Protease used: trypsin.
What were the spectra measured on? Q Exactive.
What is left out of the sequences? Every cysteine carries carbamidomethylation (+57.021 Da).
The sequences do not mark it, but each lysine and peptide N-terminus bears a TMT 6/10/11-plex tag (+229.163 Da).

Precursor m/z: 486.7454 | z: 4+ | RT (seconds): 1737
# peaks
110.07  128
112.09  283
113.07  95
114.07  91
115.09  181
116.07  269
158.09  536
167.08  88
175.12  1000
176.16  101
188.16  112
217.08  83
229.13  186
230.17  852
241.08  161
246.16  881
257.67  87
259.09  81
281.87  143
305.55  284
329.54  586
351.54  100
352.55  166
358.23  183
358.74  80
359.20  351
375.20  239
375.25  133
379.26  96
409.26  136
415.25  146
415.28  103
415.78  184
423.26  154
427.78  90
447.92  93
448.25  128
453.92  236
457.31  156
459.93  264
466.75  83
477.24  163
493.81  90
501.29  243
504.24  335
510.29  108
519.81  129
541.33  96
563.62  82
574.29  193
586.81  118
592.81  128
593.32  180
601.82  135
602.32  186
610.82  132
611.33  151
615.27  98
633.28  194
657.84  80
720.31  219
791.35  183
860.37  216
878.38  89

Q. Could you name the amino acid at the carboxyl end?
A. Residue: arginine (R).

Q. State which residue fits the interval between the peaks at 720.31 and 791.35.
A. The step is 71.04; alanine (A) has residue mass 71.04 and matches it.

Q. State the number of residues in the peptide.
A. 12 amino acid residues.

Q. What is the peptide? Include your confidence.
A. QRKDS(+79.97)ASEEEAR (0.95)

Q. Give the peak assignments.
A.
175.12: y1
246.16: y2
230.17: whole tag
329.54: b4+++
158.09: y1-NH3
504.24: y4
112.09: immonium R-NH3
375.20: y3
720.31: y6
860.37: y8-H3PO4
633.28: y5
229.13: y2-NH3
358.23: b1
791.35: y7
615.27: y5-H2O
493.81: b4++
427.78: b3-NH3++
257.67: b2++

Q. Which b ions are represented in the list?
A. b1, b2 and b4.